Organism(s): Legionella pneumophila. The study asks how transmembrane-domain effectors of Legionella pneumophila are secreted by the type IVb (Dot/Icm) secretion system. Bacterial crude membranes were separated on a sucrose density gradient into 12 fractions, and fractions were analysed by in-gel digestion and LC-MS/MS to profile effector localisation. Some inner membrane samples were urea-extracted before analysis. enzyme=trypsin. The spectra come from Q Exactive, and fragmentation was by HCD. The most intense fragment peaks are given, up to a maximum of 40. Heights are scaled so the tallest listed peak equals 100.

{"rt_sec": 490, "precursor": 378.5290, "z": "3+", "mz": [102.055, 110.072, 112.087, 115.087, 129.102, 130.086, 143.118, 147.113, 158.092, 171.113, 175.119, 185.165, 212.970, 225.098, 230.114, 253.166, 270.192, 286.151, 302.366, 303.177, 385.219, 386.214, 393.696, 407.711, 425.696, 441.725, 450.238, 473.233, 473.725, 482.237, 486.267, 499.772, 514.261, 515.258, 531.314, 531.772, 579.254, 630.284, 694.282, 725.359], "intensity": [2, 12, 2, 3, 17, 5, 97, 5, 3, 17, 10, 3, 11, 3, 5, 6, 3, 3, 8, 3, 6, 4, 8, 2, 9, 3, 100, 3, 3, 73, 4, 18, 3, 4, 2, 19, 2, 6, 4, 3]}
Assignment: AVIRDEM[Oxidation]QR (prob. 99%)
Modified residues: oxidation on M7
Precursor error: -0.6 ppm
Share of listed intensity explained: 81%
Bond coverage: 7 of 8
Protein match: Succinate dehydrogenase flavoprotein subunit (sdhA, A0AAN5KTJ4)
Neutral mass: 1132.565 Da
Order not fixed by the main ion series: E6-M7
Peak assignments: 102.06 [Imm-E], 112.09 [Imm-R-NH3], 143.12 [a2], 158.09 [y1-NH3], 171.11 [b2], 175.12 [y1], 270.19 [internal IR], 286.15 [y2-NH3], 303.18 [y2], 385.22 [internal IRD], 386.21 [y3-CH4SO], 393.70 [y6-CH4SO++], 425.70 [y6++], 450.24 [y7-CH4SO++], 473.23 [y7-H2O++], 473.73 [y7-NH3++], 482.24 [y7++], 499.77 [y8-CH4SO++], 514.26 [internal IRDE], 515.26 [y4-CH4SO], 531.77 [y8++], 579.25 [y4], 630.28 [y5-CH4SO], 694.28 [y5]